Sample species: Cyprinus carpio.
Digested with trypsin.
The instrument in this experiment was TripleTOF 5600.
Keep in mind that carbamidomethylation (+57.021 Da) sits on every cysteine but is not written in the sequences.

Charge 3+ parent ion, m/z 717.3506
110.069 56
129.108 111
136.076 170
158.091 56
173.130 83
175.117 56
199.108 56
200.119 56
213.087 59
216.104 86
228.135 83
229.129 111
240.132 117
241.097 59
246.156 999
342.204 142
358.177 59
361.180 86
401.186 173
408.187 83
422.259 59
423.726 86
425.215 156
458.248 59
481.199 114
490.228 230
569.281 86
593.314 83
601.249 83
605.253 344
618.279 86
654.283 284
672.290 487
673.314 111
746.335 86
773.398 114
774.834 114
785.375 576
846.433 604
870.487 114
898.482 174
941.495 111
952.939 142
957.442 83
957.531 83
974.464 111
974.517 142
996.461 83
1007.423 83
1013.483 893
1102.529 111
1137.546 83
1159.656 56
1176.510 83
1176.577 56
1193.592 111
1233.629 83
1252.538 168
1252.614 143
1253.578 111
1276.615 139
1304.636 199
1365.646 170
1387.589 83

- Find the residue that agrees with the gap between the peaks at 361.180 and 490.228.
  Delta = 129.048; match: glutamate (E) (residue mass 129.043).

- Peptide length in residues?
  Length: 18 residues.

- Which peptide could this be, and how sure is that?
  RDEPSSIIDYQKIDEDAR
ID confidence: secure

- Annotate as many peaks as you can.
  y2 246.156; b9 1013.483; y7 846.433; b7 785.375; b6 672.290; y5 605.253; b6-H2O 654.283; y4 490.228; b11 1304.636; b3 401.186; imm. Y 136.076; y11 1365.646; b16²⁺ 952.939; internal IID 342.204; a11 1276.615; b13²⁺ 773.398; b4-NH3 481.199; y2-NH3 229.129; y3 361.180; y7²⁺ 423.726; y9²⁺ 569.281; y10-NH3²⁺ 618.279; b9-NH3 996.461; y9 1137.546; y1-NH3 158.091; y1 175.117

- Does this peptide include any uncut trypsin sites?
  Yes; the enzyme missed 2, after R1 and K12.

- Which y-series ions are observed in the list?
  y1, y2, y3, y4, y5, y7, y9 and y11.